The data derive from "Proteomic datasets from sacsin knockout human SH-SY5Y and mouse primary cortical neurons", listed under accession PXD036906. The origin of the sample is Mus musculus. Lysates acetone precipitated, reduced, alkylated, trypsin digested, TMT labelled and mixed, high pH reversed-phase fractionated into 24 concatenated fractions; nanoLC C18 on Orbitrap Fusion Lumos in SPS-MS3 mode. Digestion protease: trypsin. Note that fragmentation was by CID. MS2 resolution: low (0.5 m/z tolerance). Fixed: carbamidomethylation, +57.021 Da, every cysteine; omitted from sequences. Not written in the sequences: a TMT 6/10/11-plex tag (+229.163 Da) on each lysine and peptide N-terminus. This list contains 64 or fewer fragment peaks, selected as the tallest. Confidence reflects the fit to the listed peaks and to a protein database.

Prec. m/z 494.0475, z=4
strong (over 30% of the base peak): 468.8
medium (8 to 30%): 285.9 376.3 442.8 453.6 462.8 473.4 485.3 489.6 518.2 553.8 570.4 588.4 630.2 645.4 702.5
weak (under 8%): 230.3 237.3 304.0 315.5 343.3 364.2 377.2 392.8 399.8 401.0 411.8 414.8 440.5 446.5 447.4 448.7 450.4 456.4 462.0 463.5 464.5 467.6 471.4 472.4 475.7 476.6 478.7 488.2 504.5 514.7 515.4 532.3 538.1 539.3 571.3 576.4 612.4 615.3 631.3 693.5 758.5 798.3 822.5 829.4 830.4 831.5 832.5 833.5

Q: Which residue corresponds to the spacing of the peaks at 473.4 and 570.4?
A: The gap comes to 97.0. The residue that fits is proline (P), residue mass 97.1.

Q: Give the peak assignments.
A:
mz,ion
285.9,y3++
376.3,y1
377.2,y1 isotope
468.8,b9+++
473.4,y2
489.6,precursor-H2O++++
515.4,b3
570.4,y3
571.3,y3 isotope
588.4,y6++
612.4,b4-H2O
630.2,b4
631.3,b4 isotope
702.5,b9++

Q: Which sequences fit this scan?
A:
#1 VGEDPATFKPPK: secure, 99%

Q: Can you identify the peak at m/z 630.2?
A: m/z 630.2 is due to b4, that is, the first 4 residues (VGED), charge 1+.

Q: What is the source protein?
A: Putative monooxygenase p33MONOX (P33monox, Q9DBN4), residues 261 to 272; it is shared, with other genes numbering 1.